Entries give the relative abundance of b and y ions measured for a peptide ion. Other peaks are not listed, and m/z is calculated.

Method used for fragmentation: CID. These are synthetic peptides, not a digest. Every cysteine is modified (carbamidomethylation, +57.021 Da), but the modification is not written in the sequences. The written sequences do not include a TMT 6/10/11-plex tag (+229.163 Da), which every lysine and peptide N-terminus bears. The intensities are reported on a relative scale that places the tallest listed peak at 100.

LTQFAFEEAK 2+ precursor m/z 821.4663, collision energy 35
343.254	13	b1
376.276	52	y1
444.302	8	b2
447.313	35	y2
462.255	1	y6²⁺
535.790	2	y7²⁺
572.361	13	b3
576.355	70	y3
599.819	1	y8²⁺
650.343	2	y9²⁺
705.398	15	y4
719.429	23	b4
790.466	100	b5
852.466	19	y5
923.504	25	y6
937.534	19	b6
1066.577	67	b7
1070.572	20	y7
1195.620	32	b8
1198.631	10	y8
1266.657	19	b9
1299.678	22	y9

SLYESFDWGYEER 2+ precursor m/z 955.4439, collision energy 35
304.162	5	y2
317.202	3	b1
430.286	8	b2
593.350	8	b3
594.751	1	y9²⁺
596.267	1	y4
653.289	5	y5
722.392	20	b4
797.346	1	y12²⁺
809.424	6	b5
839.368	100	y6
1071.520	93	b7
1101.464	4	y8
1188.496	16	y9
1257.599	5	b8
1314.620	6	b9
1317.538	7	y10
1477.684	4	b10
1480.602	10	y11
1593.686	6	y12
1606.726	9	b11
1735.769	5	b12

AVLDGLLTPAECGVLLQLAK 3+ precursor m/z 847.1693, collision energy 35
376.276	84	y1
400.276	2	b2
447.313	100	y2
457.815	6	y6²⁺
513.360	4	b3
535.860	2	y8²⁺
560.397	49	y3
615.876	4	y9²⁺
628.387	6	b4
685.408	4	b5
688.456	65	y4
715.916	8	y11²⁺
798.492	16	b6
801.540	35	y5
814.966	29	y13²⁺
871.508	2	y14²⁺
911.576	33	b7
914.624	27	y6
1012.624	80	b8
1013.692	37	y7
1014.074	6	y17²⁺
1070.714	6	y8
1180.714	6	b10
1230.744	2	y9
1309.756	8	b11
1527.877	4	y12
1625.877	4	b14
1738.961	2	b15

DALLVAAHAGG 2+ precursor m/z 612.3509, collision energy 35
341.157	8	y4
345.197	1	b1
412.194	3	y5
416.234	1	b2
483.231	5	y6
510.806	93	b8²⁺
529.318	4	b3
546.324	100	b9²⁺
574.835	35	b10²⁺
582.299	2	y7
642.402	11	b4
695.383	1	y8
741.471	15	b5
812.508	21	b6
883.545	59	b7

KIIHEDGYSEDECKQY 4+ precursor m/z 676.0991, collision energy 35
310.140	4	y2
398.913	1	b6³⁺
414.218	3	y4²⁺
472.275	3	b8³⁺
475.831	1	b4²⁺
478.739	2	y5²⁺
501.285	4	b9³⁺
536.253	3	y6²⁺
540.352	2	b5²⁺
544.300	10	b10³⁺
582.642	30	b11³⁺
587.428	1	b1
597.866	3	b6²⁺
600.774	2	y7²⁺
626.377	82	b7²⁺
644.290	14	y8²⁺
667.398	10	y3
667.961	2	y14³⁺
679.000	4	b13³⁺
707.908	8	b8²⁺
751.424	5	b9²⁺
798.086	100	b14³⁺
811.846	1	y11²⁺
815.946	17	b10²⁺
827.428	7	y4
840.772	25	b15³⁺
873.459	13	b11²⁺
937.980	18	b12²⁺
956.471	2	y5
1017.996	1	b13²⁺
1071.498	1	y6

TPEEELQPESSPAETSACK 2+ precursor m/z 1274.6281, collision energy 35
376.276	2	y1
536.306	7	y2
686.356	9	b4
694.376	8	y4
795.423	15	y5
815.398	28	b5
924.466	6	y6
928.482	26	b6
995.503	3	y7
1056.541	82	b7
1092.556	48	y8
1109.523	1	y18²⁺
1153.594	1	b8
1179.588	16	y9
1266.620	2	y10
1282.636	10	b9
1369.668	6	b10
1395.662	5	y11
1456.700	10	b11
1492.715	100	y12
1620.774	6	y13
1624.790	2	b13
1733.858	9	y14
1753.833	5	b14
1854.881	1	b15
1862.900	4	y15
1991.943	3	y16